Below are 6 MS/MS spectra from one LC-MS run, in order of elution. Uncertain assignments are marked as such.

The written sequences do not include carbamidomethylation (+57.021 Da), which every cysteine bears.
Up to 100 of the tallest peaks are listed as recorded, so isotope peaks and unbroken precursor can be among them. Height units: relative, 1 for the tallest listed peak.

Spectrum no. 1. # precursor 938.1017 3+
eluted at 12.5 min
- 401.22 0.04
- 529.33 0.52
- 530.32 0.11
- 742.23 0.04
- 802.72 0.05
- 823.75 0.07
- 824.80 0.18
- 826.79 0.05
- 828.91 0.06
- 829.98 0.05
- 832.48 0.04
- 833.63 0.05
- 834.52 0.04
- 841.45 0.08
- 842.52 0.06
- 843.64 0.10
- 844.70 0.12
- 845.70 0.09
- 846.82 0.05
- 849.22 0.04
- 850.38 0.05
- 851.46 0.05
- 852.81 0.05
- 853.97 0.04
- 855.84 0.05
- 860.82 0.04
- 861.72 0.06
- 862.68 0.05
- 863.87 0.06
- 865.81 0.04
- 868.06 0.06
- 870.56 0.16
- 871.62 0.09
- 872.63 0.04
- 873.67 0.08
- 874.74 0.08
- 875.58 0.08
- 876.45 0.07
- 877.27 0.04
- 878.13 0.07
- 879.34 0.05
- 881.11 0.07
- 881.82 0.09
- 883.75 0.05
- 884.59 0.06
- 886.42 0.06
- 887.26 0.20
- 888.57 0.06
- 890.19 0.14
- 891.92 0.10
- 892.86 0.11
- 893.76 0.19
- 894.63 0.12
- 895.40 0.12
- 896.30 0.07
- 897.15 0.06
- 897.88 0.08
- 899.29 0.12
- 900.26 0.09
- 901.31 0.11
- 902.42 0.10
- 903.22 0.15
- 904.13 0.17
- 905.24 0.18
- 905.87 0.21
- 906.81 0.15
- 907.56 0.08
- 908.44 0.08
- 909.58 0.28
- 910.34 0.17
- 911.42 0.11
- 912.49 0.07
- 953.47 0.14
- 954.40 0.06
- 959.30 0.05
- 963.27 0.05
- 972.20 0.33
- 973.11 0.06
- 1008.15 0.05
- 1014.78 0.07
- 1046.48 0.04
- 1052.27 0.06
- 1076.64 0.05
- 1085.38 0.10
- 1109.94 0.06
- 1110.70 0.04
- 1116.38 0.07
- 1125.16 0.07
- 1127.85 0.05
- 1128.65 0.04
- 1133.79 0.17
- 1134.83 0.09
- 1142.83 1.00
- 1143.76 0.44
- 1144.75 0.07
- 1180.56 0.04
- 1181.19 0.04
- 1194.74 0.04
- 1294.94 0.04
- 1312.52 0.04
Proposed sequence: HSNQKPSETSTDEHQHVPEDPREK, 0.90
Modifications: none
Theoretical neutral mass: 2811.2808 Da
Intensity explained: 24%
Organism: Homo sapiens
Fragment ions: 529.33 = y4, 530.32 = y4 iso1, 870.56 = y7, 871.62 = y7 iso1, 972.20 = b17²⁺, 1085.38 = b19²⁺, 1142.83 = b20²⁺, 1180.56 = b11-NH3, 1312.52 = b12

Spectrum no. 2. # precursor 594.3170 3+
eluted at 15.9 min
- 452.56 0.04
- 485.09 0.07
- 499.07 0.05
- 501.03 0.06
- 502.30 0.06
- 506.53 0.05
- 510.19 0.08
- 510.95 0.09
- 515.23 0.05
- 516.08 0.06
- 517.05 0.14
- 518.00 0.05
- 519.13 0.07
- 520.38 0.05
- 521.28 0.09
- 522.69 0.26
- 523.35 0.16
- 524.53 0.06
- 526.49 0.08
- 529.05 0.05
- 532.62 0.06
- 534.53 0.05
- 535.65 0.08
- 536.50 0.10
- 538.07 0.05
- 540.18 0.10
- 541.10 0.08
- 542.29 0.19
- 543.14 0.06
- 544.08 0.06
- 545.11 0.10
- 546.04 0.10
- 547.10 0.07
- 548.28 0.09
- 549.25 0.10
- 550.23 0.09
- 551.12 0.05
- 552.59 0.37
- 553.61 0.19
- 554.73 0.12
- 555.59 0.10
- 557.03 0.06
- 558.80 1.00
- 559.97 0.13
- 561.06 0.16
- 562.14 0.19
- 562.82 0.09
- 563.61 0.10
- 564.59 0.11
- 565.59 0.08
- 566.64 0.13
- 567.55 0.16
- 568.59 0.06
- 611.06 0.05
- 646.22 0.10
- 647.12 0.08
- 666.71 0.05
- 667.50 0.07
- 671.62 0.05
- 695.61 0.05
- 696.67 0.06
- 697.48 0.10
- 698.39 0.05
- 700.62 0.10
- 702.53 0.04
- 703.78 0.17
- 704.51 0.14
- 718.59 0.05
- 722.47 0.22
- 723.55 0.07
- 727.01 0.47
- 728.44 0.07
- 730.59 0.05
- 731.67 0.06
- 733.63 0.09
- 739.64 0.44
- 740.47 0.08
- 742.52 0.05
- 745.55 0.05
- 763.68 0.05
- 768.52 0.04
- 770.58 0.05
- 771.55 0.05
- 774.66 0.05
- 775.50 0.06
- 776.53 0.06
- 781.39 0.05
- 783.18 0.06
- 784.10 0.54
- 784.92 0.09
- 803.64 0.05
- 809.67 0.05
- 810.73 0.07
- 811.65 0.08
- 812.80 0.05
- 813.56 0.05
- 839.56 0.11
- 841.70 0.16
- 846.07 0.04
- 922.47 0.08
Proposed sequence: VGM[Oxidation]ADANSPPKPLSKPR, 0.90
Modifications: oxidation on M3
Theoretical neutral mass: 1779.9302 Da
Intensity explained: 7%
Organism: Homo sapiens
Fragment ions: 697.48 = y6, 698.39 = y6 iso1, 739.64 = y14²⁺, 841.70 = y16²⁺

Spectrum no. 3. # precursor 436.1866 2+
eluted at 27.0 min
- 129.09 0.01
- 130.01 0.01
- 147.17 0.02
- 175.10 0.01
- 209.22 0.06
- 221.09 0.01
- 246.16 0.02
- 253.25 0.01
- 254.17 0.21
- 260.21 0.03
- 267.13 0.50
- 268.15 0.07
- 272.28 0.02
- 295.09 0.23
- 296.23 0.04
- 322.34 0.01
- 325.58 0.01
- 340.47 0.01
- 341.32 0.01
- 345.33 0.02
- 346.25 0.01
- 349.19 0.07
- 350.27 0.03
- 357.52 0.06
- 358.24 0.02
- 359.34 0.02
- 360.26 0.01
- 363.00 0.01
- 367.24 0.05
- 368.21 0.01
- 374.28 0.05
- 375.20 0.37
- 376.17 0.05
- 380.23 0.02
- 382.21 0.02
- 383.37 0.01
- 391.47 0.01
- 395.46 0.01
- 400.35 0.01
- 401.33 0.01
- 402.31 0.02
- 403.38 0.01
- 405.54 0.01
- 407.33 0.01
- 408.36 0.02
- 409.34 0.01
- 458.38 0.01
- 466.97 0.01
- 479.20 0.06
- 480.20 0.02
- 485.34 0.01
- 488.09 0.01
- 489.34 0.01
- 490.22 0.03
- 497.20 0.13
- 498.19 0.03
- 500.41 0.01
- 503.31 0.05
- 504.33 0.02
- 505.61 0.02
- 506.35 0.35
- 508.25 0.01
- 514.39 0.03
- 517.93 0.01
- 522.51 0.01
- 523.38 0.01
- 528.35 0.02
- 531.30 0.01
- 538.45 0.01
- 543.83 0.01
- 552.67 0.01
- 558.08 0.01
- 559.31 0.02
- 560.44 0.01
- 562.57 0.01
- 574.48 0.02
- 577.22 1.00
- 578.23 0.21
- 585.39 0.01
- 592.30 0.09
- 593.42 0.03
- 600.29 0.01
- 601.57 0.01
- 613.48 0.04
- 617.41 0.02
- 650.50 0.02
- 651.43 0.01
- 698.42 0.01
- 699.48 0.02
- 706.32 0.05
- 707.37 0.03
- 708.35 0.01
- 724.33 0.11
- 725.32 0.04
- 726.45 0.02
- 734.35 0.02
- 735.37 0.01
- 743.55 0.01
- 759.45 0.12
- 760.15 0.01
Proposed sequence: M[Oxidation]SDM[Oxidation]LSR, 0.60; M[Oxidation]FPMDSK, 0.10
Different peptides fit this precursor.
Fragment ions (best match): 375.20 = y3, 376.17 = y3 iso1, 479.20 = b4-H2O, 480.20 = b4-H2O iso1, 497.20 = b4, 498.19 = b4 iso1, 592.30 = b5-H2O, 593.42 = b5-H2O iso1, 706.32 = y6-H2O, 724.33 = y6, 725.32 = y6 iso1

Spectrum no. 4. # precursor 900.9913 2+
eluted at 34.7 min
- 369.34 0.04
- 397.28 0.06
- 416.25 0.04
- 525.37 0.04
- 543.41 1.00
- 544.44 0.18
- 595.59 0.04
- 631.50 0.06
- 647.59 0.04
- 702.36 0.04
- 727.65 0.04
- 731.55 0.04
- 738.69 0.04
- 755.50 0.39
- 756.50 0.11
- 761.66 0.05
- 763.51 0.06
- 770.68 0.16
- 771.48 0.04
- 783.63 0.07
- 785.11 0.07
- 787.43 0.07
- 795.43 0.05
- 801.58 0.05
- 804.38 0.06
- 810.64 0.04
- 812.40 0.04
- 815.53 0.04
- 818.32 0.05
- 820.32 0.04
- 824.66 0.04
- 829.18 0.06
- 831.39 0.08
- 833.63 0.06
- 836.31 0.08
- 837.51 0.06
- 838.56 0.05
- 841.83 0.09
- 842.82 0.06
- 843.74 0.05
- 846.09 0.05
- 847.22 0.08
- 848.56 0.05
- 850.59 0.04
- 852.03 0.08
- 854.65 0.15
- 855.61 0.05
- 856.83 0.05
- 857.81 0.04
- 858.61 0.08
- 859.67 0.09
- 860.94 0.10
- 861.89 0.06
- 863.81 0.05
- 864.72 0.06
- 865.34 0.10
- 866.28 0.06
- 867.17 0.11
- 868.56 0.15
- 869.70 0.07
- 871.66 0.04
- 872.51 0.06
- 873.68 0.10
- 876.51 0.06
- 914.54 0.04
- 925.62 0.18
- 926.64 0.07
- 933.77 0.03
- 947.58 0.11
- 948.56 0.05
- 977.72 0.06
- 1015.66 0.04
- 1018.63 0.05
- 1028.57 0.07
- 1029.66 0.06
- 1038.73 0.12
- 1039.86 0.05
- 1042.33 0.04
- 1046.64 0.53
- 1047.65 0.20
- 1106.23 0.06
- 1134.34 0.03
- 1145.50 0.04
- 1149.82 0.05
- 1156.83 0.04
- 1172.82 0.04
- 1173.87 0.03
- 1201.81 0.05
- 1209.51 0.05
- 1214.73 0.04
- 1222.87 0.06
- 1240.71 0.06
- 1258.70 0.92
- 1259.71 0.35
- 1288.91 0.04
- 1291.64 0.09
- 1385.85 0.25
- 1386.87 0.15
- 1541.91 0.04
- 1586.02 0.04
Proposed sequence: KSEAPSYIAVPDPSVLK, 0.99
Modifications: none
Theoretical neutral mass: 1799.9669 Da
Intensity explained: 57%
Organism: Homo sapiens
Fragment ions: 416.25 = b4, 525.37 = y5-H2O, 543.41 = y5, 544.44 = y5 iso1, 755.50 = y7, 756.50 = y7 iso1, 763.51 = b7, 848.56 = a8, 854.65 = y8, 855.61 = y8 iso1, 858.61 = b8-H2O, 876.51 = b8, 925.62 = y9, 926.64 = y9 iso1, 947.58 = b9, 948.56 = b9 iso1, 1018.63 = a10, 1028.57 = b10-H2O, 1038.73 = y10, 1039.86 = y10 iso1, 1046.64 = b10, 1047.65 = b10 iso1, 1201.81 = y11, 1240.71 = b12-H2O, 1258.70 = b12, 1259.71 = b12 iso1, 1385.85 = y13, 1386.87 = y13 iso1, 1541.91 = b15, 1586.02 = y15

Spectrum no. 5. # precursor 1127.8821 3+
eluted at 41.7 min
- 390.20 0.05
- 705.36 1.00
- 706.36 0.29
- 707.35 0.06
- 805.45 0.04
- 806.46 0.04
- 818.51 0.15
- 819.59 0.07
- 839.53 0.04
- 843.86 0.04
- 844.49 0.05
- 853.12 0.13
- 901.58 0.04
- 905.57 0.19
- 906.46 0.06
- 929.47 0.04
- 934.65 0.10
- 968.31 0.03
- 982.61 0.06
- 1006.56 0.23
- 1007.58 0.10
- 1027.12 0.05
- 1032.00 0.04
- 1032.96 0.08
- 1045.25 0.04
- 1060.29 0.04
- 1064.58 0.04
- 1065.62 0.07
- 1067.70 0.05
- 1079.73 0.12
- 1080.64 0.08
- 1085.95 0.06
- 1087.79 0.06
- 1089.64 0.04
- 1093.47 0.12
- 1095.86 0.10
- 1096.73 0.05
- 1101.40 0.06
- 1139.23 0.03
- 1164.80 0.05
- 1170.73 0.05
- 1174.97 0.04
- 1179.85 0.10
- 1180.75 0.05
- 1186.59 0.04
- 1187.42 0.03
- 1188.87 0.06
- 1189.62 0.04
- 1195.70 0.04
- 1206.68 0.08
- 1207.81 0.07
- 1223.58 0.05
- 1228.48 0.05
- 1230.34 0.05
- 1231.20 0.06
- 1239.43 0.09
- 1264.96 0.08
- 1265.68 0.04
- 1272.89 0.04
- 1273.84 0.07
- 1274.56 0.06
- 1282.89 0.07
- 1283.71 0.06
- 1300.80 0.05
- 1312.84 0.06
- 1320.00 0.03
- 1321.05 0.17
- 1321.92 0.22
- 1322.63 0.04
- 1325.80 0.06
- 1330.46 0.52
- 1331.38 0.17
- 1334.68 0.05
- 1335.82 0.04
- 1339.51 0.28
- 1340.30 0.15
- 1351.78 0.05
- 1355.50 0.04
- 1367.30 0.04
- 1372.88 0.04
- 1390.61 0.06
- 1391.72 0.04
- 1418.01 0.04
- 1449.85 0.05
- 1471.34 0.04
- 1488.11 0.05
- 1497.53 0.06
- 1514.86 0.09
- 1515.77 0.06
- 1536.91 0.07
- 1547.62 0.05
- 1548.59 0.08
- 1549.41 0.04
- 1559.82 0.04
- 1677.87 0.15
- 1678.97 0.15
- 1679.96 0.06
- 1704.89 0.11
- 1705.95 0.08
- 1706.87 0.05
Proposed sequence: TSVPYTRPSYAQYYPASDQSLTSIPAFSQR, 0.99
Modifications: none
Theoretical neutral mass: 3380.6313 Da
Intensity explained: 53%
Organism: Homo sapiens
Fragment ions: 390.20 = y3, 705.36 = y6, 706.36 = y6 iso1, 805.45 = b7, 818.51 = y7, 819.59 = y7 iso1, 853.12 = y16²⁺, 905.57 = y8, 906.46 = y8 iso1, 934.65 = y17²⁺, 1006.56 = y9, 1007.58 = y9 iso1, 1079.73 = b19-H2O²⁺, 1179.85 = b21-H2O²⁺, 1206.68 = y11, 1207.81 = y11 iso1, 1223.58 = b11, 1239.43 = b22²⁺, 1330.46 = b24-H2O²⁺, 1339.51 = b24²⁺, 1351.78 = b12, 1367.30 = y24²⁺, 1449.85 = y13, 1514.86 = b13, 1515.77 = b13 iso1, 1536.91 = y14, 1677.87 = b14, 1678.97 = b14 iso1, 1704.89 = y16, 1705.95 = y16 iso1

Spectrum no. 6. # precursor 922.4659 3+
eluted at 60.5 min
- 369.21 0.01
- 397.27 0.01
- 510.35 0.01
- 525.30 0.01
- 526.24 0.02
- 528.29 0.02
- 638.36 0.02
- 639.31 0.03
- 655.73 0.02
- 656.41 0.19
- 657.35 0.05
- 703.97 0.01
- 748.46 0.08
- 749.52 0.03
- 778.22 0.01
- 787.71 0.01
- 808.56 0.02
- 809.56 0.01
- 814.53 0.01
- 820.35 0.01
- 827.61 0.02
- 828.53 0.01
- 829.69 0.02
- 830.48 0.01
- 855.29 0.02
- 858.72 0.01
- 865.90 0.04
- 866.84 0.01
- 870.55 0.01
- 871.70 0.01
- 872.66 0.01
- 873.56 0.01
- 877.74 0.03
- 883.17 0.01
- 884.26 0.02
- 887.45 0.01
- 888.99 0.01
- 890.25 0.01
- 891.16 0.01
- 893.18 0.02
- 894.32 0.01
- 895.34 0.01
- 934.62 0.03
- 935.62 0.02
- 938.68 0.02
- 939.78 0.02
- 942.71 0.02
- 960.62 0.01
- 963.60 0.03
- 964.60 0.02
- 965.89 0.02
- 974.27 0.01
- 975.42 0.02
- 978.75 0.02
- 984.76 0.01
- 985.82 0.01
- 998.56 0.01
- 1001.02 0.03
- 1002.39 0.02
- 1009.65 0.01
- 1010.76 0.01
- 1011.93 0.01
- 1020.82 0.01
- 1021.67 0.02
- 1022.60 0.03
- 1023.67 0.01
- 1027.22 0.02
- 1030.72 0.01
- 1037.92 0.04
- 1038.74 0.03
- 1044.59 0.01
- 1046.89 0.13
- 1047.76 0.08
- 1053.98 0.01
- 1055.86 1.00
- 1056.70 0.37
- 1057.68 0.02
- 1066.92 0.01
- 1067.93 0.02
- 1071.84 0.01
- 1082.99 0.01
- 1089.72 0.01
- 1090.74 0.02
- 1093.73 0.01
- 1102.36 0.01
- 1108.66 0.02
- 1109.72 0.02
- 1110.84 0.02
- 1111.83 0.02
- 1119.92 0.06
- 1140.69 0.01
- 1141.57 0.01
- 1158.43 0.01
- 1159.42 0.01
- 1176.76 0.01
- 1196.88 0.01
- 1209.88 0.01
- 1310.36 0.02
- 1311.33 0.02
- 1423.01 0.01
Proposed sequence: EGDLLQPPLGYQMNTSSWPMFLLK, 0.90
Modifications: none
Theoretical neutral mass: 2764.3604 Da
Intensity explained: 50%
Organism: Homo sapiens
Fragment ions: 638.36 = b6-H2O, 639.31 = b6-NH3, 656.41 = b6, 657.35 = b6 iso1, 748.46 = y6, 749.52 = y6 iso1, 893.18 = y15-H2O²⁺, 934.62 = y7, 963.60 = b9, 964.60 = b9 iso1, 1021.67 = y8, 1046.89 = y18-H2O²⁺, 1055.86 = y18²⁺, 1108.66 = y9, 1109.72 = y9 iso1, 1119.92 = y19²⁺

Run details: Source organism: Homo sapiens. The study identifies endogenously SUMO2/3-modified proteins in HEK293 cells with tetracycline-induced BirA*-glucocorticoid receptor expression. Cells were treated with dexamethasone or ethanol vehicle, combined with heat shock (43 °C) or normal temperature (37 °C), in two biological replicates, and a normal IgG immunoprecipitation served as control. enzyme=trypsin. Fragmentation by CID; spectra measured on LTQ Orbitrap Elite. MS2 resolution: low (0.5 m/z tolerance).